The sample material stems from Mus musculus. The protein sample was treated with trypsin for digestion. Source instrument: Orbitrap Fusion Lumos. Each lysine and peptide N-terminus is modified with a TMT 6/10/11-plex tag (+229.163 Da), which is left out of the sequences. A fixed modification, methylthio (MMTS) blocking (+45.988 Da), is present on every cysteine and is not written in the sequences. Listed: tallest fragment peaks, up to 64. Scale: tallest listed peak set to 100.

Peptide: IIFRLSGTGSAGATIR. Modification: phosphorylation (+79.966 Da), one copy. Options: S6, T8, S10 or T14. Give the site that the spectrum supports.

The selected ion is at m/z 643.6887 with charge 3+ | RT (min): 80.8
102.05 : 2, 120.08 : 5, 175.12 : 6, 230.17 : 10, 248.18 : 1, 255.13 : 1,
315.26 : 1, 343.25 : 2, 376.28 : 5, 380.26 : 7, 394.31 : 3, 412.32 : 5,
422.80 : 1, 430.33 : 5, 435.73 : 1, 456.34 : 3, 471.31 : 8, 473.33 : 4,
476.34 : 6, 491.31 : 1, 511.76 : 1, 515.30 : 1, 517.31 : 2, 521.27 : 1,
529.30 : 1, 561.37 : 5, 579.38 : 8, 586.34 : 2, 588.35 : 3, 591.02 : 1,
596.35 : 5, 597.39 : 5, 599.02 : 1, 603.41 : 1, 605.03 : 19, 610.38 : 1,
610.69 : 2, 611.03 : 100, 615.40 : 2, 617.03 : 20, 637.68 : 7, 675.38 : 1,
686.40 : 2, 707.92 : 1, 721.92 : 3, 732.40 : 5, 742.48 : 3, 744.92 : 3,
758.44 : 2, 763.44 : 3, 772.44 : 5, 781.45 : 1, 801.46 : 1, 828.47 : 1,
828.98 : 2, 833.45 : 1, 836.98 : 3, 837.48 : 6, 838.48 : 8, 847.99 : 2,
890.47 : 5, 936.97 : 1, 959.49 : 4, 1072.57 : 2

Answer: S6 (IIFRLS[Phospho]GTGSAGATIR). Looking at y9 at 833.45 and y10 at 890.47, the match is with S6, not with T8. The modification must be on S6, not on S10, to fit y8 at 732.40, y9 at 833.45 and y10 at 890.47. With the modification on S6 there is a fit to y6 at 588.35, y8 at 732.40 and y10 at 890.47; with it on T14 there is not.

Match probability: 0.99
Ions assigned:
ion	m/z
immonium F	120.08
y1	175.12
cleaved tag	230.17
a1	315.26
b1	343.25
b4 2+	380.26
b2	456.34
b6-H3PO4 2+	471.31
y5	517.31
y6	588.35
b3	603.41
precursor-H3PO4 3+	611.03
precursor-H2O 3+	637.68
y7	675.38
b12-H3PO4 2+	686.40
b13-H3PO4 2+	721.92
y8	732.40
b4-NH3	742.48
y15-H3PO4 2+	744.92
b14-H3PO4 2+	772.44
y9	833.45
y10	890.47
y11-H3PO4	959.49
y12-H3PO4	1072.57